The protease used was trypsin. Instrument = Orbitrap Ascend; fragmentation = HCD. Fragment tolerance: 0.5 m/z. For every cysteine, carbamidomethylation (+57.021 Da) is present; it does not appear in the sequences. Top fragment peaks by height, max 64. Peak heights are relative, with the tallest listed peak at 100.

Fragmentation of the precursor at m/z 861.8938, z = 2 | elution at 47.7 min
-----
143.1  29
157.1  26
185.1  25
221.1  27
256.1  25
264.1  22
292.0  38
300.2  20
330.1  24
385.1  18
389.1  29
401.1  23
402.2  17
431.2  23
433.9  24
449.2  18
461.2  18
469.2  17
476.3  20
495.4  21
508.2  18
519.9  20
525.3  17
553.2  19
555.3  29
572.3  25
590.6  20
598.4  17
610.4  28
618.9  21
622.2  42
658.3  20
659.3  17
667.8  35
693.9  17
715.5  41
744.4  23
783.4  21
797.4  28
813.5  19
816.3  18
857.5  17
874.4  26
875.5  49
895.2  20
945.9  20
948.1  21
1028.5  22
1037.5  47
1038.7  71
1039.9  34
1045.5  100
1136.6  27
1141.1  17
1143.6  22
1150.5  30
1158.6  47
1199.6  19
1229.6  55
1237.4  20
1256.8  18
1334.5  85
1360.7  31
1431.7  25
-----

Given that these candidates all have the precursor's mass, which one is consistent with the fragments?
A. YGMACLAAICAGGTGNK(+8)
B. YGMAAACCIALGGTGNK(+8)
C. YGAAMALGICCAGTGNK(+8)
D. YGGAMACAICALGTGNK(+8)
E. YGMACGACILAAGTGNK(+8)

C.

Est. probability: 0.99
Matched peaks: y10 1045.5 | y12 1229.6 | y8 875.5 | y11 1158.6 | y7 715.5 | b3 292.0 | y13 1360.7 | b11-H2O 1150.5 | y6 555.3 | b2 221.1 | y14 1431.7 | a3 264.1 | b5-H2O 476.3